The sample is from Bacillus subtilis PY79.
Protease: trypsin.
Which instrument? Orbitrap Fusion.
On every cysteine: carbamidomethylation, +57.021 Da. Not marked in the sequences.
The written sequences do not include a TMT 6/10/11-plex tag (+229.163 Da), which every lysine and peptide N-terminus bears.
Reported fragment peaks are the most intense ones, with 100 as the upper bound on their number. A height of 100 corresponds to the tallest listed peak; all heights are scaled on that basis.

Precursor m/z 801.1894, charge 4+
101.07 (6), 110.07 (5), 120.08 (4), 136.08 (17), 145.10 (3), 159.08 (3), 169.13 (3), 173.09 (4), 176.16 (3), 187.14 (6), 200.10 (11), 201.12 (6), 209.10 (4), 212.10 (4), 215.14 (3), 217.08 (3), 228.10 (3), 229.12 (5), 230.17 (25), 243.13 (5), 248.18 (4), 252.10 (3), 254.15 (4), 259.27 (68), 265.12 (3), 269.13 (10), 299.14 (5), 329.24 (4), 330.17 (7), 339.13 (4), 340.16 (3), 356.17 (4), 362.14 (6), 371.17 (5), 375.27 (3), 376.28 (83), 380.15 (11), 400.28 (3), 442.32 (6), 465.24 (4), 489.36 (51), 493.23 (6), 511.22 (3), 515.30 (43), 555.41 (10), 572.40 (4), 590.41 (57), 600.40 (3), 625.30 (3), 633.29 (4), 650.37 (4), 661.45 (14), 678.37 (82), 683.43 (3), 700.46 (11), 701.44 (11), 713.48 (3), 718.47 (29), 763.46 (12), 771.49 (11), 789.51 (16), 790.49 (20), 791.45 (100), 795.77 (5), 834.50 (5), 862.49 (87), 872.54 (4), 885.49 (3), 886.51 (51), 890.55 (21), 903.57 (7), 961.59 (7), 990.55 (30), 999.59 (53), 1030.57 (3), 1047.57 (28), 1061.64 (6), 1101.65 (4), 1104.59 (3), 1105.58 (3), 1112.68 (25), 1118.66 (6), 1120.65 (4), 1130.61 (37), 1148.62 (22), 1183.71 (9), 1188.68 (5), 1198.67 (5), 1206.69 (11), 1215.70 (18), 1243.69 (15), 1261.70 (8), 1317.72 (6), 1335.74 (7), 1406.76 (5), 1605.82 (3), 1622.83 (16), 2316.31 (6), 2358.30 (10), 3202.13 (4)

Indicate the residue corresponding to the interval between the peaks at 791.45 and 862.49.
Gap 71.04: alanine (A), residue mass 71.04.

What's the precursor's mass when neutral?
3200.728 Da, i.e. (m/z − 1.00728) × 4.

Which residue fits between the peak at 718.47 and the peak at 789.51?
The gap comes to 71.04. The residue that fits is alanine (A), residue mass 71.04.

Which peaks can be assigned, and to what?
376.28 y1 +K; 489.36 y2 +I; 590.41 y3 +T; 718.47 y4 +Q; 789.51 y5 +A; 890.55 y6 +T; 961.59 y7 +A; 1206.69 y10 +SGT; 1335.74 y11 +E; 400.28 b2 +GI; 515.30 b3 +D; 678.37 b4 +Y; 791.45 b5 +L; 862.49 b6 +A; 990.55 b7 +Q; 1047.57 b8 +G; 1148.62 b9 +T; 1261.70 b10 +L; 572.40 y3-H2O; 700.46 y4-H2O; 701.44 y4-NH3; 771.49 y5-H2O; 872.54 y6-H2O; 1101.65 y9-H2O; 1188.68 y10-H2O; 1317.72 y11-H2O; 1130.61 b9-H2O; 1243.69 b10-H2O; 1406.76 b11-H2O; 1622.83 b13-H2O; 650.37 a4; 763.46 a5; 834.50 a6; 145.10 int. TA-CO; 159.08 int. GT; 173.09 int. TA; 187.14 int. TL-CO; 200.10 int. AQ; 201.12 int. ID-CO; 215.14 int. TL; 217.08 int. TD; 229.12 int. ID; 243.13 int. IE; 265.12 int. YT; 330.17 int. TDI; 362.14 int. YTD-H2O; 380.15 int. YTD; 493.23 int. LYTD; 101.07 imm Q; 136.08 imm Y; 230.17 tag ion

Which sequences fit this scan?
1. GIDYLAQGTLYTDIIESGTATAQTIK (prob. 99%)

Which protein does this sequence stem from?
GMP synthase [glutamine-hydrolyzing] (guaA, P29727), residues 319 to 344.

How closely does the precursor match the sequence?
Calculation gives m/z 801.1878, hence an error of +2.0 ppm.

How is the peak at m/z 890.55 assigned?
The signal at m/z 890.55 corresponds to y6, namely the last 6 residues (TAQTIK), charge 1+.

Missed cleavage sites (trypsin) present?
Zero missed sites.